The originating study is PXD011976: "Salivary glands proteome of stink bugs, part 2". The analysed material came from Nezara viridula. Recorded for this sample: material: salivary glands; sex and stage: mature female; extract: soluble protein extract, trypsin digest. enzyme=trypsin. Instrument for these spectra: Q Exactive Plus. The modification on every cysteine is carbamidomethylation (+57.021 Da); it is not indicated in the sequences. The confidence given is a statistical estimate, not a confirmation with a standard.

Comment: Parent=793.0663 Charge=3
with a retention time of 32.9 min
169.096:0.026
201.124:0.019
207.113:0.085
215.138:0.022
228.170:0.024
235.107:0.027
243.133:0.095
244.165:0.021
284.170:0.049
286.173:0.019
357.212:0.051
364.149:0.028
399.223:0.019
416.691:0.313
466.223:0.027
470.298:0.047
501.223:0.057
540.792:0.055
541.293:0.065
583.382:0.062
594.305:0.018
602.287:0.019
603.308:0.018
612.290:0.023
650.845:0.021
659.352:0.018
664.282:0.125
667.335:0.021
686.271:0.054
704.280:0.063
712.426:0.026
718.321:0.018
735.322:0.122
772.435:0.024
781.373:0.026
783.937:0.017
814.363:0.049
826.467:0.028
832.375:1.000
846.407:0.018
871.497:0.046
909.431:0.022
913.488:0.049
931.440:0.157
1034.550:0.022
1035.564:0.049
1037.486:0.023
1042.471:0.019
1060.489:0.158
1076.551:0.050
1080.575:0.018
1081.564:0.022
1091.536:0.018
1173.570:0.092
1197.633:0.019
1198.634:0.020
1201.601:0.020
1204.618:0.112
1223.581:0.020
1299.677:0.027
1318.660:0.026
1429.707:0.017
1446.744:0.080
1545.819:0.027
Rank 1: VKEIIENSYQLEVPAYGCHK
Posterior probability: 99%
Mods: only the fixed ones
Precursor error: -0.6 ppm
Bonds covered: 16 of 19
Source protein: K Homology domain-containing protein (NEZAVI_LOCUS5212, A0A9P0H3T1)
Neutral mass: 2376.177 Da
Residues the ladder does not order: V1-K2, G17-C18, H19-K20
Matched peaks: 169.096 = internal PA, 207.113 = internal AY-CO, 215.138 = internal EI-CO, 228.170 = b2, 235.107 = internal AY, 243.133 = internal EI, 284.170 = y2, 357.212 = b3, 416.691 = y7 2+, 466.223 = y8 2+, 470.298 = b4, 501.223 = y4, 583.382 = b5, 594.305 = b10-NH3 2+, 650.845 = b11-NH3 2+, 659.352 = b11 2+, 664.282 = y5, 686.271 = internal PAYGCH, 712.426 = b6, 735.322 = y6, 826.467 = b7, 832.375 = y7, 913.488 = b8, 931.440 = y8, 1042.471 = y9-H2O, 1060.489 = y9, 1076.551 = b9, 1173.570 = y10, 1204.618 = b10, 1299.677 = b11-H2O, 1429.707 = b12-NH3, 1446.744 = b12, 1545.819 = b13